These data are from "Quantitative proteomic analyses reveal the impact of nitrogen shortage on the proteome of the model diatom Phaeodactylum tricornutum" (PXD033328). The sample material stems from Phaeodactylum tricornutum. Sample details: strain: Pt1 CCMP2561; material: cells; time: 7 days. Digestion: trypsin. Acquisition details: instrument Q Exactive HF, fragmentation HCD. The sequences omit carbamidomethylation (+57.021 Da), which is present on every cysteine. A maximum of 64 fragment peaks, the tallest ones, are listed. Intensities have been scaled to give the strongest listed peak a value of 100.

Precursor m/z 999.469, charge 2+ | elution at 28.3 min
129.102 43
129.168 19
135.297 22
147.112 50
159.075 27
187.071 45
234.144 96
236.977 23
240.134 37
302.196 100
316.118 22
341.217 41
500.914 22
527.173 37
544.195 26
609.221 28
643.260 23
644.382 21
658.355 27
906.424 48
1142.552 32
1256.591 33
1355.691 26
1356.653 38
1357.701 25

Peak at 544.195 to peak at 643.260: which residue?
The peaks are 99.065 apart, matching valine (V) with residue mass 99.068.

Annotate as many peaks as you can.
147.112 y1; 234.144 y2; 906.424 y8; 1142.552 y10; 1256.591 y11; 1355.691 y12; 187.071 b2; 316.118 b3; 544.195 b5; 643.260 b6; 129.102 y1-H2O; 527.173 b5-NH3; 159.075 a2

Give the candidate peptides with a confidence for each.
DAENNVVNHVGVQCEVSK 0.99

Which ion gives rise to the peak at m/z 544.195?
The ion observed at m/z 544.195 is b5. It represents the first 5 residues (DAENN), charge 1+.